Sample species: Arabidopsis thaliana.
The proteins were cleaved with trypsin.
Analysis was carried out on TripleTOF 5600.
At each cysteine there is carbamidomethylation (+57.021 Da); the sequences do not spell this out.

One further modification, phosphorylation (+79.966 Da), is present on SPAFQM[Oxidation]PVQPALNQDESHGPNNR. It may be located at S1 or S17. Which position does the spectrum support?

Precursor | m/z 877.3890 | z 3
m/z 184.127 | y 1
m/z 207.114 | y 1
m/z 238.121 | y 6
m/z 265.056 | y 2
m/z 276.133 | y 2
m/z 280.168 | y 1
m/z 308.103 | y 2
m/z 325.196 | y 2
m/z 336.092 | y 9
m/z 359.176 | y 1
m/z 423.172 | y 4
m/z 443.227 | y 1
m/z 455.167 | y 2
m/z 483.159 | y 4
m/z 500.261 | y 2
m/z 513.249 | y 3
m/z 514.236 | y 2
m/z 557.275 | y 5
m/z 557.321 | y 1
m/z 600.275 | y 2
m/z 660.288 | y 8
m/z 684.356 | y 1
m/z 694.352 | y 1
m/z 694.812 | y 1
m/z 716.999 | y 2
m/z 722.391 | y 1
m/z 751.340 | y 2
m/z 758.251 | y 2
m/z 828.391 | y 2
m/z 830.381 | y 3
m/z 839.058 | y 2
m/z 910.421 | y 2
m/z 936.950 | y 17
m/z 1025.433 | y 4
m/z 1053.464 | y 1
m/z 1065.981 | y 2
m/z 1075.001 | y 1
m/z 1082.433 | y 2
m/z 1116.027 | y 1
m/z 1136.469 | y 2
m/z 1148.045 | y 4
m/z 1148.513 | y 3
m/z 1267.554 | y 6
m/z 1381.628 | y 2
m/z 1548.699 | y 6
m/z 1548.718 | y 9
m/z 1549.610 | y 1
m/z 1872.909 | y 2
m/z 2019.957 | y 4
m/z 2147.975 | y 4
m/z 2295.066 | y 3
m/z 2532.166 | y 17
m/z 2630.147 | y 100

The modification is assigned to S1: S[Phospho]PAFQM[Oxidation]PVQPALNQDESHGPNNR. For b3+ at 336.092, y17++ at 936.950 and y14+ at 1548.718, S1 gives a match and placement on S17 gives none.

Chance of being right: 0.99
Identified fragments:
y4+	500.261
y5+	557.275
y8+	910.421
y9+	1025.433
y11+	1267.554
y14+	1548.718
y17+	1872.909
y17++	936.950
y18+	2019.957
y19+	2147.975
y20+	2295.066
y20++	1148.045
b2+	265.056
b3+	336.092
b4+	483.159
b6+	758.251
b9+	1082.433
y10-NH3+	1136.469
y15-NH3++	830.381
y19-NH3++	1065.981
y20-CH4SO++	1116.027
b3-H3PO4+	238.121
b5-H3PO4+	513.249
b6-H3PO4+	660.288
a3+	308.103
a4+	455.167
parent+	2630.147
internal-FQM[Oxidation]	423.172